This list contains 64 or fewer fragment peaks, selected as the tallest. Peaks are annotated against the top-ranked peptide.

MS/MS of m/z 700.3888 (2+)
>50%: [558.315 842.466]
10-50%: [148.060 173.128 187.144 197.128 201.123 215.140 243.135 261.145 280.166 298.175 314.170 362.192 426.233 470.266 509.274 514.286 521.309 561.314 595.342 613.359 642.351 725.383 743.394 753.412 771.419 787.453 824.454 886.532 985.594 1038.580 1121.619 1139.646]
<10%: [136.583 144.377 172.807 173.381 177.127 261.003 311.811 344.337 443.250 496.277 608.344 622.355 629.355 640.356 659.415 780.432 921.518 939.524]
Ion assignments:
* 148.06 = y1
* 173.13 = a2
* 187.14 = internal-TI-CO
* 197.13 = internal-PV
* 201.12 = b2
* 215.14 = internal-TI
* 243.14 = y2-H2O
* 261.15 = y2
* 280.17 = internal-PVT-H2O
* 298.18 = internal-PVT
* 314.17 = internal-LEA
* 362.19 = y3
* 443.25 = b4
* 496.28 = b5-H2O
* 514.29 = b5
* 558.32 = y5
* 595.34 = b6-H2O
* 613.36 = b6
* 629.36 = y6
* 753.41 = b8-H2O
* 771.42 = b8
* 824.45 = b9-H2O
* 842.47 = b9
* 921.52 = b10-H2O
* 939.52 = b10
* 1038.58 = b11
* 1121.62 = b12-H2O
* 1139.65 = b12
Leading candidate: TVLEAVTGAPVTIE, near certain, 99%
Mass error: +1.7 ppm
Organism: Ferrimicrobium acidiphilum
Termini: one end was not made by the enzyme

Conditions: organism=Ferrimicrobium acidiphilum DSM 19497. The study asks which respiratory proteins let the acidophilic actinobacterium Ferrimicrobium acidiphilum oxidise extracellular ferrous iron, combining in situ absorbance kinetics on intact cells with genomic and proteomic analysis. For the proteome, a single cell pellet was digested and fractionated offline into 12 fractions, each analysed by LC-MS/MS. Experimental condition: strain: DSM 19497; material: cells. The digestion used trypsin. Mass spectrometer Orbitrap Fusion, fragmentation HCD.